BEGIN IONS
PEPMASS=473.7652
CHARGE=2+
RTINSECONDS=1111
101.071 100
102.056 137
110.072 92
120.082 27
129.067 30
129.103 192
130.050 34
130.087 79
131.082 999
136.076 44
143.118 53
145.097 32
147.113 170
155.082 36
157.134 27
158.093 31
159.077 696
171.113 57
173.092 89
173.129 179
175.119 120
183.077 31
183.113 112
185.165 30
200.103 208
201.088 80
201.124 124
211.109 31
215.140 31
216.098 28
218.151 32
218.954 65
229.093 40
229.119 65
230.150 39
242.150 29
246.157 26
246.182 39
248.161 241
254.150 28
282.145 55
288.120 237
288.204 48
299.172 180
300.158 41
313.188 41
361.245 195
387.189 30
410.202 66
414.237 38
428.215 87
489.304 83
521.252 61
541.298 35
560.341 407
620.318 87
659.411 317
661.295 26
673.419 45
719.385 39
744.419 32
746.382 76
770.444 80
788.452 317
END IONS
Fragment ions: 131.08 [a2] | 159.08 [b2] | 560.34 [y5] | 659.41 [y6] | 788.45 [y7] | 248.16 [y2] | 288.12 [b3] | 200.10 [internal-AQ] | 361.25 [y3] | 129.10 [y1-H2O] | 299.17 [internal-VAQ] | 147.11 [y1] | 102.06 [immonium E] | 201.12 [internal-EV-CO] | 101.07 [immonium Q] | 173.09 [internal-AE-CO] | 428.22 [internal-EVAQ] | 489.30 [y4] | 770.44 [y7-H2O] | 201.09 [internal-AE] | 130.09 [y1-NH3] | 229.12 [internal-EV] | 171.11 [internal-VA] | 282.15 [internal-AEV-H2O] | 143.12 [internal-VA-CO] | 313.19 [internal-AQI] | 300.16 [internal-AEV] | 230.15 [y2-H2O] | 414.24 [internal-AQIT] | 183.08 [internal-AE-H2O] | 215.14 [internal-IT] | 211.11 [internal-EV-H2O] | 387.19 [b4] | 242.15 [internal-QI]
Ranking: {"SAEVAQITK": "75%", "SAEVAQLTK": "25%"}
The sequence fits with Ile and with Leu.
Neutral mass: 945.516 Da

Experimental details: Protein cleavage by trypsin. Source instrument: Q Exactive.